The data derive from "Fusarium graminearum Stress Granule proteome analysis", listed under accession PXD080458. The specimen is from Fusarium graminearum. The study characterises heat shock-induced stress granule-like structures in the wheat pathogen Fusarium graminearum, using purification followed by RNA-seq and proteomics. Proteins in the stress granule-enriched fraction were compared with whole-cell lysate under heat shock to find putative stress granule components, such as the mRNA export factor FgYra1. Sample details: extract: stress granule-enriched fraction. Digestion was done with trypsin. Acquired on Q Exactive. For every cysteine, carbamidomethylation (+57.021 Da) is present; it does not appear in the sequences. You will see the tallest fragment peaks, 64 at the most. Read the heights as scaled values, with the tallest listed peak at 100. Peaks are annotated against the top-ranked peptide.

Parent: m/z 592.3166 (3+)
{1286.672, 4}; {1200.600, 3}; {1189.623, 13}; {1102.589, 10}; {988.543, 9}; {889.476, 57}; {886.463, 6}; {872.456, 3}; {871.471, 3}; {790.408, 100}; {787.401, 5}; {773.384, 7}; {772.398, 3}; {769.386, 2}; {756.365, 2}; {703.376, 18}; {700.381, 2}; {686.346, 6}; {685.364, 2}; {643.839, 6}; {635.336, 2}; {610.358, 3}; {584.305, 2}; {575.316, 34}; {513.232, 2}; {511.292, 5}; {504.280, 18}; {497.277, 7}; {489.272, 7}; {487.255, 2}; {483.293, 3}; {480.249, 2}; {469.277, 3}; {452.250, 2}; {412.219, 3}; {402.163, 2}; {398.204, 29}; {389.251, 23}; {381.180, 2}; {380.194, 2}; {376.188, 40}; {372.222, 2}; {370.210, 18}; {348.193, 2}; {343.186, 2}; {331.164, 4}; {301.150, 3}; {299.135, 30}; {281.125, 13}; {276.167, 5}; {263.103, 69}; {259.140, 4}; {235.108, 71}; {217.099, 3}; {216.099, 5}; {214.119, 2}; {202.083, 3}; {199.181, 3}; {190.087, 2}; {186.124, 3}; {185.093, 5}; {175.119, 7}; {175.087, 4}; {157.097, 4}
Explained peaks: y1 at 175.119, y2 at 276.167, y3 at 389.251, y4 at 504.280, y5 at 575.316, y6 at 703.376, y7 at 790.408, y8 at 889.476, y9 at 988.543, y10 at 1102.589, y11 at 1189.623, y12 at 1286.672, y12 2+ at 643.839, y13 2+ at 700.381, b2 at 263.103, b3 at 376.188, b4 at 489.272, b7 at 787.401, b8 at 886.463, y2-NH3 at 259.140, y3-NH3 at 372.222, y3-H2O 2+ at 186.124, y4-NH3 at 487.255, y6-H2O at 685.364, y6-NH3 at 686.346, y6-H2O 2+ at 343.186, y7-H2O at 772.398, y7-NH3 at 773.384, y8-H2O at 871.471, y8-NH3 at 872.456, b7-H2O at 769.386, a2 at 235.108, a3 at 348.193, int PS-CO at 157.097, int PS at 185.093, int SN at 202.083, int NV at 214.119, int SQ at 216.099, int PSN-H2O at 281.125, int PSN at 299.135, int SNV at 301.150, int PSNV at 398.204, int SQAD at 402.163, int LPSN at 412.219, int PSNVV at 497.277, int PSNVVS at 584.305
Leading candidate: DFLLPSNVVSQADLTR (very strong, 99%)
Modifications: none; Theoretical neutral mass: 1773.9261 Da; Share of listed intensity explained: 91%; Cleavages seen: 14 of 15; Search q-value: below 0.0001; Measured neutral mass: 1773.928 Da; Order not shown by the fragments: D1-F2